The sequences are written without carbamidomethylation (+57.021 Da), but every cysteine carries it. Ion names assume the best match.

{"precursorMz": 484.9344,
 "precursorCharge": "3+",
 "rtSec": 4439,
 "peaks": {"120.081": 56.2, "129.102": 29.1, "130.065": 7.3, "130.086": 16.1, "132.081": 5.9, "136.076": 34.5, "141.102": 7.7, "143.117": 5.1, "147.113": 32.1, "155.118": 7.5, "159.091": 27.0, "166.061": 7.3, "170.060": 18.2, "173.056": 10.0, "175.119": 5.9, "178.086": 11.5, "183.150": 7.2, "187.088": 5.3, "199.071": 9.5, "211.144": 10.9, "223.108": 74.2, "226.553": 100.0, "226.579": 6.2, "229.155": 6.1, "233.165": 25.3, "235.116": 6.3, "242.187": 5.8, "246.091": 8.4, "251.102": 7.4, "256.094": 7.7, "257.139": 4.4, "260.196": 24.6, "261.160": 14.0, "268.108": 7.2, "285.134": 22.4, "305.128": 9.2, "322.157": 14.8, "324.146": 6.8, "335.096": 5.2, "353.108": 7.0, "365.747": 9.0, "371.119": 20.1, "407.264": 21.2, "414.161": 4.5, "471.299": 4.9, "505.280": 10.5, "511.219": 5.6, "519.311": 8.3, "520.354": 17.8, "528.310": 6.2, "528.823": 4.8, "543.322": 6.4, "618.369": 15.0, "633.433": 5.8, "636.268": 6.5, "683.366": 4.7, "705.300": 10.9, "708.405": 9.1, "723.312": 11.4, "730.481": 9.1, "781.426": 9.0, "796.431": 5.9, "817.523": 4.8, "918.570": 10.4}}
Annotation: 223.108 is a2 | 120.081 is imm F | 136.076 is imm Y | 147.113 is y1 | 129.102 is y1-18 | 233.165 is internal IF-28 | 260.196 is y2 | 285.134 is internal FH | 407.264 is y3 | 520.354 is y4 | 130.086 is y1-17 | 261.160 is internal IF | 723.312 is b6 | 705.300 is b6-18 | 211.144 is internal PL | 918.570 is y8 | 730.481 is y6 | 365.747 is y6(2+) | 519.311 is y9-18(2+) | 251.102 is b2 | 183.150 is internal PL-28 | 636.268 is b5 | 528.310 is y9(2+) | 633.433 is y5 | 242.187 is y2-18 | 471.299 is internal PLIF | 817.523 is y7 | 257.139 is internal FH-28
Peptide call: SYFHTSPLIFIK
Chance of being right: 99%
Other possibilities: none close
Modified residues: none
Elemental formula: C72H105N15O17
Calculated monoisotopic mass: 1451.7813 Da
Mass error: +0.1 ppm
Explained intensity: 55%
Backbone bonds with an ion: 10 of 11
Protein: Magnesium transporter MgtE (Ferpe_0047, H9U9L6)
Protein positions: 269-280
Organism: Fervidobacterium pennivorans
Specificity: one end was not made by the enzyme

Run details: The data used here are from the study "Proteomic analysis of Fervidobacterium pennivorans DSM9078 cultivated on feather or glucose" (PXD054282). Origin (species): Fervidobacterium pennivorans DSM 9078. Experimental condition: strain: DSM 9078; genome: CP003260. Proteins were subjected to digestion with trypsin. Spectra from Orbitrap Exploris 480.